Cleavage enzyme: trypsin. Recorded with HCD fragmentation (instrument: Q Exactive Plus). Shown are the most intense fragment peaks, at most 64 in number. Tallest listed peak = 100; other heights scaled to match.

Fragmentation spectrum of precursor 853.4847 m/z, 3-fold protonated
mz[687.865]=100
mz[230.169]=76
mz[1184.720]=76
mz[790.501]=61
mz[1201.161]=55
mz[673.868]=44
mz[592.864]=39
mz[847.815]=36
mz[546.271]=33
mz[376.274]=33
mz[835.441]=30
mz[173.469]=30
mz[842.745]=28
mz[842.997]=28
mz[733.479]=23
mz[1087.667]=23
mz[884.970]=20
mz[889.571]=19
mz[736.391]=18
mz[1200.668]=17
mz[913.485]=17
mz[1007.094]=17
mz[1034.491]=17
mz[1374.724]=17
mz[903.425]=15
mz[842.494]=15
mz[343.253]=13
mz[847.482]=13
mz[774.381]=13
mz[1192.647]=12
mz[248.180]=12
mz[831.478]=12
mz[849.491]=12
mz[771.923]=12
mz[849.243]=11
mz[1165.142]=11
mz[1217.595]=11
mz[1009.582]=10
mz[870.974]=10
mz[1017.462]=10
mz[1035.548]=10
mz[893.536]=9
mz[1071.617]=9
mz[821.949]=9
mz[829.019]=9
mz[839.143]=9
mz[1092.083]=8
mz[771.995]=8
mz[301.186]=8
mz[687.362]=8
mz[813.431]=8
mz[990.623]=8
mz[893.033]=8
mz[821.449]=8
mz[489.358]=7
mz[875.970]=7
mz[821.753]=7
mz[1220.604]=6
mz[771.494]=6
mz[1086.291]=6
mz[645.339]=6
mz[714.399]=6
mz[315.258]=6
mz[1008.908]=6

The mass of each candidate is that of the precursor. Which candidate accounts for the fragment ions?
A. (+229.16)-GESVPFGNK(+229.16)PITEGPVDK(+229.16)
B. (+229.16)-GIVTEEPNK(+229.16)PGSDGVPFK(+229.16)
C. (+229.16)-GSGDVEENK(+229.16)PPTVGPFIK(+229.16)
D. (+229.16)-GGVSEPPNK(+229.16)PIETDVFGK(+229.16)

C, peptide (+229.16)-GSGDVEENK(+229.16)PPTVGPFIK(+229.16).

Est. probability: 0.99
Fragment annotation:
687.865  b9++
230.169  whole tag
1184.720  y9
790.501  y5
592.864  y9++
847.815  prec-NH3+++
546.271  b4
376.274  y1
835.441  b12++
733.479  y4
1087.667  y8
884.970  b13++
889.571  y6
736.391  b10++
913.485  b14++
1007.094  y14++
1374.724  b9
903.425  b7
847.482  prec-H2O+++
774.381  b6
1017.462  b8
1035.548  b16++
893.536  y12++ iso1
1092.083  b17++
771.995  y10++ iso1
990.623  y7
893.033  y12++
489.358  y2
875.970  b13-H2O++
771.494  y10++
645.339  b5